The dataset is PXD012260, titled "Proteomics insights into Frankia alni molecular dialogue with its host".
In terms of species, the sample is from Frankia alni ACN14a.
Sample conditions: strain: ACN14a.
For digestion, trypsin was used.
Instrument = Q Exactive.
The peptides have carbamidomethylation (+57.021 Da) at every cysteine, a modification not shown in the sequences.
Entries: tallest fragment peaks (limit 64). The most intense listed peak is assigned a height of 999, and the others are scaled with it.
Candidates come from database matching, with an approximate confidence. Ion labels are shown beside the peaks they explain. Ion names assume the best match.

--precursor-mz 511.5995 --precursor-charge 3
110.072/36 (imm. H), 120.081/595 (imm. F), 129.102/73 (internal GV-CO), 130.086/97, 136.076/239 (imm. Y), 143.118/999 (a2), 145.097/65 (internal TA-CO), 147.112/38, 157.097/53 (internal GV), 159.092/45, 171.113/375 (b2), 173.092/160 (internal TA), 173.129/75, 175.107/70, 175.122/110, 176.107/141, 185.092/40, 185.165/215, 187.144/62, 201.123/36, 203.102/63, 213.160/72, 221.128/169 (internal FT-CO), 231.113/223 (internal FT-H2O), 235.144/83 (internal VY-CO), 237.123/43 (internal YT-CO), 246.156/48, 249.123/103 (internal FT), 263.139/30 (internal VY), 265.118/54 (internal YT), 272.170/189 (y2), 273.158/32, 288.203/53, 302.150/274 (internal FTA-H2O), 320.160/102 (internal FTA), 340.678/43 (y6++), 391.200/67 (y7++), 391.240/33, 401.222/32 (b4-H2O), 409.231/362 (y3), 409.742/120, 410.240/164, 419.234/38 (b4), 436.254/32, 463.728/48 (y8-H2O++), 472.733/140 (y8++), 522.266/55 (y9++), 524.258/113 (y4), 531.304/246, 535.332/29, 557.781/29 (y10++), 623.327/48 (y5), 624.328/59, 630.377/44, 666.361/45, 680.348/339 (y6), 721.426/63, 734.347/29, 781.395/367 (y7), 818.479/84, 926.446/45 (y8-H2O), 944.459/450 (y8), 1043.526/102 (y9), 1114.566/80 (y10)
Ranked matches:
- AVFTAVYTGVDHPR (0.99)
Theoretical neutral mass: 1531.7783 Da
Bond coverage: 10 of 13
Observed mass: 1531.777 Da
Stretches of unproven order: A1-V2, F3-T4, P13-R14